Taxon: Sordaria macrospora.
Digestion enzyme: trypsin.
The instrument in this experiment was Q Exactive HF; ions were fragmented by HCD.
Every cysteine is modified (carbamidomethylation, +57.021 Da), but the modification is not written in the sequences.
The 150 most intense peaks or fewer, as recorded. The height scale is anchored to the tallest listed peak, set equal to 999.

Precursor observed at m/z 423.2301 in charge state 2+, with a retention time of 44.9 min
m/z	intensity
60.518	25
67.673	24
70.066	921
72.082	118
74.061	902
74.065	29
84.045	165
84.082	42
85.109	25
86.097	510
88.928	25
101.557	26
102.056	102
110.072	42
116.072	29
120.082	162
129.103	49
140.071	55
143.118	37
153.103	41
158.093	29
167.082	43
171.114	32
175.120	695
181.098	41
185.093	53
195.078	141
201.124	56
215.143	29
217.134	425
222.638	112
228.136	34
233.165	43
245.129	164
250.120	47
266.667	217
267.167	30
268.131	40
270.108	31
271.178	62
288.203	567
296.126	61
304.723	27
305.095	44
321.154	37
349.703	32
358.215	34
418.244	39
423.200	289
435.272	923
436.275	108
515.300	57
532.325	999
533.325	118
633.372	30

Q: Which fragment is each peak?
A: 70.066 (immonium P), 74.061 (immonium T), 84.045 (a(1)+), 86.097 (immonium L/I), 120.082 (immonium F), 158.093 (y(1)-NH3+), 175.120 (y(1)+), 185.093 (a(2)+), 195.078 (b(2)-H2O+), 217.134 (internal-PF-CO), 245.129 (internal-PF), 266.667 (y(4)++), 267.167 (y(4)++ iso1), 271.178 (y(2)-NH3+), 288.203 (y(2)+), 296.126 (b(3)-H2O+), 358.215 (internal-PFL), 418.244 (y(3)-NH3+), 435.272 (y(3)+), 436.275 (y(3)+ iso1), 515.300 (y(4)-NH3+), 532.325 (y(4)+), 533.325 (y(4)+ iso1), 633.372 (y(5)+)

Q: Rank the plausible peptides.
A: [-17.0265]-QTTPFLR (very strong)

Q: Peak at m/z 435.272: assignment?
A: The signal at m/z 435.272 corresponds to y(3)+, namely the last 3 residues (FLR), charge 1+.